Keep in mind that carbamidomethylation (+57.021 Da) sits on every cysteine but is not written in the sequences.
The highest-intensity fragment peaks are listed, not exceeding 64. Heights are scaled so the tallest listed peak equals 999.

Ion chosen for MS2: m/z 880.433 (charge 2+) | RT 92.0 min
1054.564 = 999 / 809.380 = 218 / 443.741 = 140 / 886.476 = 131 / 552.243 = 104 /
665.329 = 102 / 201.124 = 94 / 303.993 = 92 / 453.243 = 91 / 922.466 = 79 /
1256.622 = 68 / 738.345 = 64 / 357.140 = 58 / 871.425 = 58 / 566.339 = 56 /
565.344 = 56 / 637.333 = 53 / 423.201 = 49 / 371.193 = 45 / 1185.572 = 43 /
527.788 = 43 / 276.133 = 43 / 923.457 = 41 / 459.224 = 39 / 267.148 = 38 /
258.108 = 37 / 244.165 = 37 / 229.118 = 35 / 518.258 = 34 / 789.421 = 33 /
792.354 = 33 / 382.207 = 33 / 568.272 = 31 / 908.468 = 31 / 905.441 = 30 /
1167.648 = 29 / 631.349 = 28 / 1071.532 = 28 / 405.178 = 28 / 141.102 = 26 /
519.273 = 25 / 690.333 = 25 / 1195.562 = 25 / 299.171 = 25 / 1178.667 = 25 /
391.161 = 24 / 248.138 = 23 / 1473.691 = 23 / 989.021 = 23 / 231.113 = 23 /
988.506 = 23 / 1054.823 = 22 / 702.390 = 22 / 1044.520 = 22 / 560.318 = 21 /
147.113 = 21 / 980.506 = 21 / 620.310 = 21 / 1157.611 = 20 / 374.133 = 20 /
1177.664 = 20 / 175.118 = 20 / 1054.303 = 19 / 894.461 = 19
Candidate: QFDIANYELFSSTPK [0.90]
Modifications: none
Theoretical neutral mass: 1758.8465 Da
Explained intensity: 11%
Cleavages seen: 9 of 14
Observed mass: 1758.851 Da
Fragment matches: y1 (147.11), y2 (244.17), a2 (248.14), b2 (276.13), b3-NH3 (374.13), b3 (391.16), y5 (519.27), precursor-H2O^2 (871.43), y8 (908.47), y9 (1071.53), y10 (1185.57), y11 (1256.62)

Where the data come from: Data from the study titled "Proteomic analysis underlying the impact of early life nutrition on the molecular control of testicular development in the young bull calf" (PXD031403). The origin of the sample is Bos taurus. The sample: material: testes parenchyma. Digestion protease: trypsin. Recorded with HCD fragmentation (instrument: Q Exactive).